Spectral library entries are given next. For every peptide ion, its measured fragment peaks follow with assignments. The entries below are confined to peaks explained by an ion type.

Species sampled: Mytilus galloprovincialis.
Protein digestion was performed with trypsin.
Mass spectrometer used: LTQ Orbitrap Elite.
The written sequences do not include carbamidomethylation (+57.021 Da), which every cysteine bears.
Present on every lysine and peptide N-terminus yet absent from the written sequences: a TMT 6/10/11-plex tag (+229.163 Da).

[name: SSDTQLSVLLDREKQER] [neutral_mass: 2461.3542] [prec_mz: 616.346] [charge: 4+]
# Peak m/z,Intensity,Annotation
101.070,24,immonium Q
175.119,29,y_1
230.170,38,intact tag
304.162,6,y_2
317.203,5,b_1
404.234,13,b_2
519.261,100,b_3
592.314,6,a_4
602.299,10,b_4-H2O
620.309,44,b_4
720.371,17,a_5
748.367,70,b_5
861.455,7,b_6
Conf.: secure

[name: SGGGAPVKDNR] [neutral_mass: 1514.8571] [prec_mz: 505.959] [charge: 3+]
# Peak m/z,Intensity,Annotation
112.087,5,immonium R-NH3
158.093,5,y_1-NH3
175.119,23,y_1
230.170,73,intact tag
272.135,17,y_2-NH3
289.161,100,y_2
289.207,7,a_1
317.201,6,b_1
404.188,4,y_3
431.245,5,b_3
460.272,4,a_4
488.266,29,b_4
531.308,30,a_5
554.385,4,internal-PVK
559.303,49,b_5
614.360,6,b_9++
669.413,10,internal-PVKD
744.418,11,y_4-NH3
755.429,11,b_7
761.445,4,y_4
940.540,13,y_6-NH3
957.563,16,y_6
Conf.: secure

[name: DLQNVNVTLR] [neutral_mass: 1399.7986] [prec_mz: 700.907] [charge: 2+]
# Peak m/z,Intensity,Annotation
158.092,8,y_1-NH3
175.119,46,y_1
230.170,41,intact tag
271.176,10,y_2-NH3
288.204,9,y_2
328.162,4,internal-NVN
345.197,48,b_1
356.194,5,internal-LQN
372.225,7,y_3-NH3
389.251,7,y_3
430.286,14,a_2
458.280,26,b_2
488.320,7,y_4
558.346,10,a_3
585.337,8,y_5-NH3
586.340,45,b_3
602.363,13,y_5
683.358,4,b_4-NH3
771.457,11,a_5
798.448,7,y_7-NH3
799.452,37,b_5
815.474,24,y_7
896.468,4,b_6-NH3
913.494,62,b_6
926.513,8,y_8-NH3
943.535,25,y_8
1012.562,19,b_7
1056.617,100,y_9
1096.589,5,b_8-NH3
1113.609,7,b_8
Conf.: secure

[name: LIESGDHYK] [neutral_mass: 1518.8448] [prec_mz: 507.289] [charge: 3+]
# Peak m/z,Intensity,Annotation
110.071,68,immonium H
136.075,9,immonium Y
230.170,100,intact tag
315.260,7,a_1
343.254,17,b_1
376.275,43,y_1
456.338,7,b_2
539.338,27,y_2
585.381,10,b_3
844.461,29,b_6
Conf.: secure